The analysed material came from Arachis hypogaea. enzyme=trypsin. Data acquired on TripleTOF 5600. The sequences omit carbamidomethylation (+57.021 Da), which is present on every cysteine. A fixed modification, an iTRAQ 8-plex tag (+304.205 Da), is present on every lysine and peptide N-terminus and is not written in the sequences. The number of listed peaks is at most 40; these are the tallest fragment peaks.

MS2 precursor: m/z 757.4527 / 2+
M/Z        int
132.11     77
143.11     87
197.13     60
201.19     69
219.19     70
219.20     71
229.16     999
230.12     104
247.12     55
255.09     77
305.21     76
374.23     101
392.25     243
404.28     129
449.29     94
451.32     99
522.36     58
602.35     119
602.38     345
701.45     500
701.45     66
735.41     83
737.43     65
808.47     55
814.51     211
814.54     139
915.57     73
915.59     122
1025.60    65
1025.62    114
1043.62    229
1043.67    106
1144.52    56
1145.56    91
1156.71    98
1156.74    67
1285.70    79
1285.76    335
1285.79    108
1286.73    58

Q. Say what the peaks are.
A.
m/z 229.16: y2
m/z 602.38: b3
m/z 1285.76: b9
m/z 392.25: b1
m/z 1043.62: b7
m/z 814.54: b5
m/z 915.59: b6
m/z 1025.62: y9
m/z 1156.71: b8
m/z 305.21: tag ion
m/z 701.45: b4

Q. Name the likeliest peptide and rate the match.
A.
- SPIVLTQIEPL	very strong

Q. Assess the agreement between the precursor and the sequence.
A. Using the theoretical m/z of 757.4608, one obtains an error of -10.7 ppm.

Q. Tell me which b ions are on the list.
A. b1, b3, b4, b5, b6, b7, b8 and b9.

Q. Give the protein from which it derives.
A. Subtilisin-like protease SBT1.6 (Ahy_B03g067950, A0A445A862), residues 769 to 779; the same sequence is also encoded elsewhere (other genes: 1).